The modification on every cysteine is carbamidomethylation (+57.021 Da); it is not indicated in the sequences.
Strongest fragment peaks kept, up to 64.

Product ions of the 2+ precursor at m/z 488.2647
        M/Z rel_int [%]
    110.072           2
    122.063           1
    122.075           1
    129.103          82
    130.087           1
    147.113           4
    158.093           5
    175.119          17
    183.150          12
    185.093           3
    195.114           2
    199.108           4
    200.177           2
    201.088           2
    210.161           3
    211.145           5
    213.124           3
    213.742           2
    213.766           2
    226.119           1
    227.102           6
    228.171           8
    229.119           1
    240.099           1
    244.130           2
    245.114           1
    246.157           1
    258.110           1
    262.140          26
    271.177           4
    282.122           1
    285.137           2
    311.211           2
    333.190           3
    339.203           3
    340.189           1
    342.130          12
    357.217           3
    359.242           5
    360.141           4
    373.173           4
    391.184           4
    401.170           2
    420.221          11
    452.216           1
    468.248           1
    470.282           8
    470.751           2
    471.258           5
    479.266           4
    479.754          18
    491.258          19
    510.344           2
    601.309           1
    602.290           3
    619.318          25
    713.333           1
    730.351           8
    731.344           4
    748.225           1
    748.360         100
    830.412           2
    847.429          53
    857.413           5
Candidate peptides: {"KVEQASSAR": "almost certain, 99%"}
Modified residues: none | Formula: C39H70N14O15 | Precursor mass error: +0.3 ppm | Bonds covered: 8 of 8
Peak labels: 748.36 [y7+]; 847.43 [y8+]; 619.32 [y6+]; 491.26 [y5+]; 479.75 [prec-NH3++]; 175.12 [y1+]; 420.22 [y4+]; 228.17 [b2+]; 730.35 [y7-H2O+]; 211.15 [b2-NH3+]; 158.09 [y1-NH3+]; 602.29 [y6-NH3+]; 357.22 [b3+]; 339.20 [b3-H2O+]; 210.16 [b2-H2O+]; 333.19 [y3+]; 200.18 [a2+]; 601.31 [y6-H2O+]; 340.19 [b3-NH3+]; 468.25 [b4-NH3+]; 246.16 [y2+]; 240.10 [EQ-H2O internal]; 258.11 [EQ internal]; 229.12 [VE internal]

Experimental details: Derived from Danio rerio. Sample details: material: gastrointestinal tract. The digest was prepared with trypsin. The mass spectrometer used was Q Exactive HF, with HCD as the fragmentation method.